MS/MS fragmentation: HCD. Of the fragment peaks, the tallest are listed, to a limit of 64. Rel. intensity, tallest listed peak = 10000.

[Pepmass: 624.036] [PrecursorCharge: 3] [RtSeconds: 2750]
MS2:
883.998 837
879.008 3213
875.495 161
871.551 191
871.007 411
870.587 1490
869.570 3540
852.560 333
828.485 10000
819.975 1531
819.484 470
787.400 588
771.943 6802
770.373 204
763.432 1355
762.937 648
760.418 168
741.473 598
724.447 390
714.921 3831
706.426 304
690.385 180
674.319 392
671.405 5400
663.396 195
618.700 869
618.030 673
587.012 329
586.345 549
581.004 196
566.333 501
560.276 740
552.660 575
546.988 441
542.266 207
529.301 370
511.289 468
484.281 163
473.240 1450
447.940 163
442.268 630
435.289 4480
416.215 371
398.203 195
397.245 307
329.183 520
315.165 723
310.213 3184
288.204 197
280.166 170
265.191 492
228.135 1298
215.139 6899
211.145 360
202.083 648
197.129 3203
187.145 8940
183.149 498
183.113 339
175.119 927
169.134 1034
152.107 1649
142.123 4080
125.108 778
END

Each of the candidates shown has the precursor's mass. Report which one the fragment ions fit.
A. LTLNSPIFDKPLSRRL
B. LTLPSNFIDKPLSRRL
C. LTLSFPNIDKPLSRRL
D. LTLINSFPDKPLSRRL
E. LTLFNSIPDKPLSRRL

A, peptide LTLNSPIFDKPLSRRL. b and y ion matches: 13 for A, 8 for B, 8 for C, 8 for D and 8 for E.

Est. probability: 0.99
Peak labels:
183.149  int. PI-28
187.145  a2
197.129  b2-18
202.083  int. NS
211.145  int. PI
215.139  b2
228.135  int. LN
288.204  y2
310.213  b3-18
315.165  int. LNS
329.183  int. TLN
416.215  int. TLNS
435.289  y7^2
442.268  b4
473.240  int. PIFD
511.289  b5-18
529.301  b5
552.660  y14^3
566.333  y9^2
586.345  y15^3
618.030  precursor-18^3
671.405  y11^2
714.921  y12^2
724.447  y6-17
741.473  y6
762.937  y13-18^2
763.432  y13-17^2
771.943  y13^2
819.484  y14-18^2
819.975  y14-17^2
828.485  y14^2
869.570  y7
879.008  y15^2